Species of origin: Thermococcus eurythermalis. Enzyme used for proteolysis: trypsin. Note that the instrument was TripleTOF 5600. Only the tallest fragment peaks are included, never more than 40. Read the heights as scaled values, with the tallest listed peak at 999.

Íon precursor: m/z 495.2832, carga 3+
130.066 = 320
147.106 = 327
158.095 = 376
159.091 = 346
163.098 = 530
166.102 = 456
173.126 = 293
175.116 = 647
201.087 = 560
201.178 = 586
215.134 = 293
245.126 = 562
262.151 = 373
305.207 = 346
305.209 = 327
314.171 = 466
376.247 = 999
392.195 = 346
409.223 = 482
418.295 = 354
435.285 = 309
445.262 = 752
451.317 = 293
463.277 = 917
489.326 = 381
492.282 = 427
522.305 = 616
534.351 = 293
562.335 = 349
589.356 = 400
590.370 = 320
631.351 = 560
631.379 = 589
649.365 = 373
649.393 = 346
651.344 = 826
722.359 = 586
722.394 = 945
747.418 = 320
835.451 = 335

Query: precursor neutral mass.
1482.828 Da, which is the difference m/z − 1.00728 multiplied by 3.

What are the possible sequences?
[+304.2054]-ASVSIAELFSR
Certainty: firm, 99%

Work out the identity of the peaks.
* 158.10 = y1-NH3
* 175.12 = y1
* 201.09 = AE internal
* 245.13 = y2-NH3
* 262.15 = y2
* 314.17 = IAE internal
* 376.25 = b1
* 392.20 = y3-NH3
* 409.22 = y3
* 435.29 = a2
* 463.28 = b2
* 522.31 = y4
* 534.35 = a3
* 631.38 = b4-H2O
* 649.39 = b4
* 651.34 = y5
* 722.39 = y6
* 835.45 = y7

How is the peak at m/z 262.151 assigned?
m/z 262.151 is y2: the last 2 residues (SR), charge 1+.